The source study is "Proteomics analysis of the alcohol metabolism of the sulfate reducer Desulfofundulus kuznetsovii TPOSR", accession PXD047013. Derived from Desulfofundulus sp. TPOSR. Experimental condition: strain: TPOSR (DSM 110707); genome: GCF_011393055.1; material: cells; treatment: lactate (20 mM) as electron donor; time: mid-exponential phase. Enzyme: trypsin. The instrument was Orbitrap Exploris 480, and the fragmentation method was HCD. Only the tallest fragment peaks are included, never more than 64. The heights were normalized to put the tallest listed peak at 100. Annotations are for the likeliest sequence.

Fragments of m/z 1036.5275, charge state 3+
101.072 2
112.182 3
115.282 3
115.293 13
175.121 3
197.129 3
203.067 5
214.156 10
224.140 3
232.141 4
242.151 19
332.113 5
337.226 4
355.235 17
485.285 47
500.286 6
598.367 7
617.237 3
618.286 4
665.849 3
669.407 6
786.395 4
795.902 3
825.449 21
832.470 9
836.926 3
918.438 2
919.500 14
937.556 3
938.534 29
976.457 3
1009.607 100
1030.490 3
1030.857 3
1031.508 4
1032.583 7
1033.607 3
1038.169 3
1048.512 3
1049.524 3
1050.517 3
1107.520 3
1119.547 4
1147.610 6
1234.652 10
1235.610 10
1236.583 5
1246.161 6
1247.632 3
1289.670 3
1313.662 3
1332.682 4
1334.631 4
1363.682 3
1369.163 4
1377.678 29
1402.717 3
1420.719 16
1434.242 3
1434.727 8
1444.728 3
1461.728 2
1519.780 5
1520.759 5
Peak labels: y1 at 175.121 | y2 at 232.141 | y5 at 485.285 | y6 at 598.367 | y7 at 669.407 | y8 at 832.470 | y9 at 919.500 | y10 at 1032.583 | y11 at 1147.610 | y12 at 1234.652 | y13 at 1363.682 | y14 at 1420.719 | y15 at 1519.780 | b11 at 1313.662 | y14-H2O at 1402.717 | a2 at 197.129 | precursor-NH3+++ at 1030.857 | Imm-Q at 101.072
Proposed peptides:
  (-17.03)-QLIPGDRFQQFM(+15.99)QVGESDLSYAIPGVGR - 0.90
Mods: cyclisation to pyroglutamate on the N-terminus and oxidation on M12; Precursor mass error: +13.7 ppm; Bond coverage: 14 of 27; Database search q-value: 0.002; Precursor neutral mass: 3106.561 Da; Order taken from the database: Q1-F11, M12-Q13, P24-V26